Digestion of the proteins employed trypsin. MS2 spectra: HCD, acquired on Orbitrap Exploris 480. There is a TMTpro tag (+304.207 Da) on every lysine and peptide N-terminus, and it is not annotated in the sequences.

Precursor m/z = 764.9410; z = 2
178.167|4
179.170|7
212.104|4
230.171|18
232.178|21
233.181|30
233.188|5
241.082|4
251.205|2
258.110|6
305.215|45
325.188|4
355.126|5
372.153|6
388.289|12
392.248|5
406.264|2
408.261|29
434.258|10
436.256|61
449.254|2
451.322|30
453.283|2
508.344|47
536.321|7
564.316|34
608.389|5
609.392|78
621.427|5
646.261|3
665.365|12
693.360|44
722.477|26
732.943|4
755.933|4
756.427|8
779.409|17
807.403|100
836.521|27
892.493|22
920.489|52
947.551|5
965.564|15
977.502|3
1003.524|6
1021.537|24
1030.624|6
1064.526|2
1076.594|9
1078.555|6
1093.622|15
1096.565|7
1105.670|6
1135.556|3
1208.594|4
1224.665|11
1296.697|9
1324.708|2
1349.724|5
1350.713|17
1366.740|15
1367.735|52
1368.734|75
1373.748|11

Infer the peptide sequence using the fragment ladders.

A neutral mass of 1527.867 Da follows from the precursor at m/z 764.9410 with charge 2+.

The y ions, taken from the C-terminus, build up from water plus a proton (19.018):
y1 451.322: +432.304 = K(+304.21)
y2 508.344: +57.022 = G
y3 609.392: +101.048 = T
y4 722.477: +113.085 = L/I
y5 836.521: +114.044 = N
y6 965.564: +129.043 = E
y7 1093.622: +128.058 = Q
From: last y ion; to: whole peptide (MH+); difference: 435.25 = M with the terminal +304.21

Reading the b ions from the N-terminus, with a proton (1.007) as the start:
b1 436.256: +435.249 = M with the terminal +304.21
b2 564.316: +128.060 = Q
b3 693.360: +129.044 = E
b4 807.403: +114.043 = N
b5 920.489: +113.086 = L/I
b6 1021.537: +101.048 = T
b7 1078.555: +57.018 = G
Subtract the last b ion from the whole peptide (MH+, less water): 432.31 = K(+304.21)

The spectrum is assigned to MQENITGK, calculated mass 1527.858 Da. Caveat: nothing in these steps tells L from I.

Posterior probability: 99%
Fragment ions: int(QE) = 258.110, cleaved tag = 305.215, int(QEN) = 372.153, a1 = 408.261, b1 = 436.256, y1 = 451.322, y2 = 508.344, a2 = 536.321, b2 = 564.316, y3 = 609.392, a3 = 665.365, b3 = 693.360, y4 = 722.477, p-18^2 = 755.933, p-17^2 = 756.427, a4 = 779.409, b4 = 807.403, y5 = 836.521, a5 = 892.493, b5 = 920.489, y6-18 = 947.551, y6 = 965.564, b6-18 = 1003.524, b6 = 1021.537, y7-17 = 1076.594, b7 = 1078.555, y7 = 1093.622